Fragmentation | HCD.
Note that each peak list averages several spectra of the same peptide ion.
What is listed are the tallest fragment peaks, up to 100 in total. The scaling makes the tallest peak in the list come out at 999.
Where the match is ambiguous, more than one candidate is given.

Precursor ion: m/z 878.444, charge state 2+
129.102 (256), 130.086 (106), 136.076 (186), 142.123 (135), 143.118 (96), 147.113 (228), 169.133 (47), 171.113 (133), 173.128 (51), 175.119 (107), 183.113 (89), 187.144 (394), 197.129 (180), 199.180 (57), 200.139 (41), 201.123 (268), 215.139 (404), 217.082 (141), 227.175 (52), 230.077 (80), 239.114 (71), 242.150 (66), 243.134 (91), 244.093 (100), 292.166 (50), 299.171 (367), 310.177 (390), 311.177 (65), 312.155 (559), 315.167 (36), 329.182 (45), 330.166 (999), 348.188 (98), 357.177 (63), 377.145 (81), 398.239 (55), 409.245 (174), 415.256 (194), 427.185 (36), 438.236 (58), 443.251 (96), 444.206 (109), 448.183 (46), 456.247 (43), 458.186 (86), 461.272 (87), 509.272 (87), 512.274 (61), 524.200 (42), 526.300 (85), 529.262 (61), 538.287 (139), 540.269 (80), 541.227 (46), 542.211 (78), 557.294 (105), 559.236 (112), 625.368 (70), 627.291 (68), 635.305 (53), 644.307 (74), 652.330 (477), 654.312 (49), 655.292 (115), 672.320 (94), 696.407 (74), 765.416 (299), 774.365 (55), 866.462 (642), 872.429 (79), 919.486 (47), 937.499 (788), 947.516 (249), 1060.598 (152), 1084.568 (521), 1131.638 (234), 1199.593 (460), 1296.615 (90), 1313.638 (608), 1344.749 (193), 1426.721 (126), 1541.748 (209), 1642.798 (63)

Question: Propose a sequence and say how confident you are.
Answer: ITDLNDFATINEVYK (0.99)

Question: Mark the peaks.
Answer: [(129.102, "y1-H2O"), (130.086, "y1-NH3"), (136.076, "imm(Y)"), (147.113, "y1"), (187.144, "a2"), (197.129, "b2-H2O"), (215.139, "b2"), (217.082, "TD internal"), (230.077, "ND internal"), (244.093, "NE internal"), (292.166, "y2-H2O"), (310.177, "y2"), (311.177, "TIN-H2O internal"), (312.155, "b3-H2O"), (329.182, "TIN internal"), (330.166, "b3"), (357.177, "INE internal"), (377.145, "NDF internal"), (409.245, "y3"), (415.256, "a4"), (443.251, "b4"), (444.206, "TDLN internal"), (448.183, "NDFA internal"), (456.247, "INEV internal"), (458.186, "DLND internal"), (538.287, "y4"), (540.269, "b5-NH3"), (557.294, "b5"), (635.305, "y5-NH3"), (652.330, "y5"), (654.312, "b6-H2O"), (655.292, "b6-NH3"), (672.320, "b6"), (765.416, "y6"), (866.462, "y7"), (919.486, "y8-H2O"), (937.499, "y8"), (1084.568, "y9"), (1199.593, "y10"), (1296.615, "y11-NH3"), (1313.638, "y11"), (1426.721, "y12"), (1541.748, "y13"), (1642.798, "y14")]

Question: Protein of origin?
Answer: Putative reactive intermediate deaminase TdcF (tdcF, P0AGL2), residues 78 to 92.

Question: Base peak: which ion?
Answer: m/z 330.166 is b3: the first 3 residues (ITD), charge 1+.